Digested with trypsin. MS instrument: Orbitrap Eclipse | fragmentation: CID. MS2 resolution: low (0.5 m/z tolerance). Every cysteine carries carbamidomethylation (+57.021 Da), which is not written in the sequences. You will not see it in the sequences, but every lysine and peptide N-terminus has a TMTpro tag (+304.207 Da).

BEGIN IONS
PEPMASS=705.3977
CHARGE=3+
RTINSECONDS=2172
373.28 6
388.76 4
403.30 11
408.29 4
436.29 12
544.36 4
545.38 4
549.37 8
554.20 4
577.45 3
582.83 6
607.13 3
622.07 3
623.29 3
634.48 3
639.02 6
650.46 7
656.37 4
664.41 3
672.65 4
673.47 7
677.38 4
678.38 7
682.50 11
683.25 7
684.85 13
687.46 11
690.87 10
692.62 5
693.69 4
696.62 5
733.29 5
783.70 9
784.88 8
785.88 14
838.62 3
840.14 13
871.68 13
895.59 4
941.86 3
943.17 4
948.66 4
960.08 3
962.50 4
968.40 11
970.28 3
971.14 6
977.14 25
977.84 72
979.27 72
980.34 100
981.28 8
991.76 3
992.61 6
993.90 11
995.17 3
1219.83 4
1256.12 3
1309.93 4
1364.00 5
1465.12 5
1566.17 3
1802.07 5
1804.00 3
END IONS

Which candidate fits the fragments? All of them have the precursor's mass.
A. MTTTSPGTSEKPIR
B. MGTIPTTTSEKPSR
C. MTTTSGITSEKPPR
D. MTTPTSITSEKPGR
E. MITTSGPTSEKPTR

MITTSGPTSEKPTR, listed as E. Matched b and y ions by option: 4 for A, 4 for B, 3 for C, 6 for D and 20 for E.

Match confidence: almost certain, 99%
What each peak is: y3 373.28 | y4²⁺ 403.30 | a1 408.29 | b1 436.29 | b2 549.37 | y9²⁺ 639.02 | b3 650.46 | y10-H2O²⁺ 673.47 | y10²⁺ 682.50 | y12²⁺ 783.70 | b5 838.62 | y13²⁺ 840.14 | b11²⁺ 871.68 | b6 895.59 | b7 992.61 | y8 1219.83